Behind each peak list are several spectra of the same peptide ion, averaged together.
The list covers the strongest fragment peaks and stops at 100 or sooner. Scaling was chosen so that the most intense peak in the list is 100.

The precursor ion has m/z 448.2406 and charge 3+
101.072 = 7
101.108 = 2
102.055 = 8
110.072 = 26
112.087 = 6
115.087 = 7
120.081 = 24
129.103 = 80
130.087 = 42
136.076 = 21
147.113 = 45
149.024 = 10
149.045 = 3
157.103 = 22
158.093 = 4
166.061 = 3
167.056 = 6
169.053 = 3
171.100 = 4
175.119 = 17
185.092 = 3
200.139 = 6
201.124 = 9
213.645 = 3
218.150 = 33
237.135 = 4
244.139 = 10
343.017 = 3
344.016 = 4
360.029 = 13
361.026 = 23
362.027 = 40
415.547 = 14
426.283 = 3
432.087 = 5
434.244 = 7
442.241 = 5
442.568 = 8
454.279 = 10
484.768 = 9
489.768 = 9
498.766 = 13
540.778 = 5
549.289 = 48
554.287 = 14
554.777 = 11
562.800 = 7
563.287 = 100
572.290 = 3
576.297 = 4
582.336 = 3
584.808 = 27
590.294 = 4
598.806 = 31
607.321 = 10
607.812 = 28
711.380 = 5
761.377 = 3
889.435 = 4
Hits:
- RSPLQEREEAK (prob. 0.99)
Mods: none; Chemical formula: C55H95N19O20; Intensity explained: 57%; Taxon: Escherichia coli; Residues the ladder does not order: R1-S2
Fragment matches: 101.072 -> imm(Q), 101.108 -> imm(K), 102.055 -> imm(E), 112.087 -> imm(R-17), 129.103 -> y1-18, 130.087 -> y1-17, 147.113 -> y1, 171.100 -> b3^2, 185.092 -> internal SP, 200.139 -> y2-18, 201.124 -> y2-17, 218.150 -> y2, 244.139 -> b2, 426.283 -> a4, 434.244 -> b7^2, 442.241 -> p-18^3, 442.568 -> p-17^3, 454.279 -> b4, 498.766 -> b8^2, 554.287 -> b9-18^2, 554.777 -> b9-17^2, 563.287 -> b9^2, 582.336 -> b5, 584.808 -> y10-18^2, 590.294 -> b10-17^2, 598.806 -> b10^2, 711.380 -> b6, 761.377 -> y6, 889.435 -> y7

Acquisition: Sample organism: Escherichia coli. Fragmentation = HCD.